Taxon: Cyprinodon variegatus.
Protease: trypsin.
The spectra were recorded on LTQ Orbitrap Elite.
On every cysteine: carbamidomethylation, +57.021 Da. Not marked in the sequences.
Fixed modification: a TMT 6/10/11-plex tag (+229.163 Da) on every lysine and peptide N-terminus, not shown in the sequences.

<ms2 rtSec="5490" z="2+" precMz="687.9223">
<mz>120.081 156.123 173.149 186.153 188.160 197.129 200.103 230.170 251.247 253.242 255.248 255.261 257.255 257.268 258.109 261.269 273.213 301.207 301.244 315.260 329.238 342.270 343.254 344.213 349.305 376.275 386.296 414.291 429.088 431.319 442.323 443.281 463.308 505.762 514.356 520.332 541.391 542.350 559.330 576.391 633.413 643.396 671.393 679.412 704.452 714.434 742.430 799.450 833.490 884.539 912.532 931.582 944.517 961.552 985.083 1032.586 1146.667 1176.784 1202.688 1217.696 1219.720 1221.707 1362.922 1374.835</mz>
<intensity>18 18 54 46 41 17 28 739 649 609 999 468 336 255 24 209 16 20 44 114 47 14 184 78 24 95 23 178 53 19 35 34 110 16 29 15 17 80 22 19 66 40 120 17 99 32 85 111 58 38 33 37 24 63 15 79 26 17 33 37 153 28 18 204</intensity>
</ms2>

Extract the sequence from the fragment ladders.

The 2+ precursor ion, m/z 687.9223, has neutral mass 1373.830 Da.

Beginning at water plus a proton (19.018), read the y ions from the C-terminus:
y1 376.275: +357.257 = K(+229.16)
y2 463.308: +87.033 = S
y3 576.391: +113.083 = L/I
y4 633.413: +57.022 = G
y5 704.452: +71.039 = A
y6 833.490: +129.038 = E
y7 961.552: +128.062 = Q
y8 1032.586: +71.034 = A
Interval from the last y ion to the full peptide (MH+): 342.25 = L/I with the terminal +229.16

b series, reading in from the N-terminus, initial value a proton (1.007):
b1 343.254: +342.247 = L/I with the terminal +229.16
b2 414.291: +71.037 = A
b3 542.350: +128.059 = Q
b4 671.393: +129.043 = E
b5 742.430: +71.037 = A
b6 799.450: +57.020 = G
b7 912.532: +113.082 = L/I
Subtracting water and the last b ion from MH+: 444.29 = a gap that could be K(+229.16) + S

This spectrum was matched to LAQEAGLSK, which has a computed mass of 1373.828 Da. Note that the steps do not separate L from I.

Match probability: 99%
Interpreted peaks:
230.17 intact tag
258.11 internal EAG
315.26 a1
343.25 b1
344.21 y5-NH3++
376.28 y1
386.30 a2
414.29 b2
463.31 y2
514.36 a3
542.35 b3
576.39 y3
633.41 y4
643.40 a4
671.39 b4
679.41 precursor-NH3++
704.45 y5
714.43 a5
742.43 b5
799.45 b6
833.49 y6
884.54 a7
912.53 b7
944.52 y7-NH3
961.55 y7
1032.59 y8
1374.84 precursor